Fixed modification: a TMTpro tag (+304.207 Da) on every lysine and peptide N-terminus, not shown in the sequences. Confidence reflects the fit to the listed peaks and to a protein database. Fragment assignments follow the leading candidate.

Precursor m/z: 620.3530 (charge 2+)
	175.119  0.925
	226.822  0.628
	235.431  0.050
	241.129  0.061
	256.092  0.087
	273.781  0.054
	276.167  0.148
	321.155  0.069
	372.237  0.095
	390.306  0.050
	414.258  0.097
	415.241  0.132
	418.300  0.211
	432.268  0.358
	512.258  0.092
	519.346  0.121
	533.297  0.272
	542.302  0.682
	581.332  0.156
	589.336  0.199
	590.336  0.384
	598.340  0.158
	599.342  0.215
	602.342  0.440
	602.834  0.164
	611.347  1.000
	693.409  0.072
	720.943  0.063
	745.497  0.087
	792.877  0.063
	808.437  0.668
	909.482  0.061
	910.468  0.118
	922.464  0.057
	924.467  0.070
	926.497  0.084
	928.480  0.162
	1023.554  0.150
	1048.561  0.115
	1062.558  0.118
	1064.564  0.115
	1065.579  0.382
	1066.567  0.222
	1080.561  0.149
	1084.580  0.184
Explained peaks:
- 175.119: y1
- 390.306: a1
- 414.258: y3-18
- 415.241: y3-17
- 418.300: b1
- 432.268: y3
- 519.346: b2
- 533.297: b7^2
- 611.347: p-18^2
- 693.409: b4
- 808.437: b5
- 909.482: b6
- 1048.561: b7-17
- 1065.579: b7
Proposed sequence: LTSSDTRR (good, 95%)
Modified residues: only the fixed ones; Calculated mass: 1238.6904 Da; Explained intensity: 46%; Backbone bonds with an ion: 6 of 7; Neutral mass: 1238.691 Da

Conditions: Digested with trypsin. The mass spectrometer used for acquisition was Orbitrap Fusion Lumos.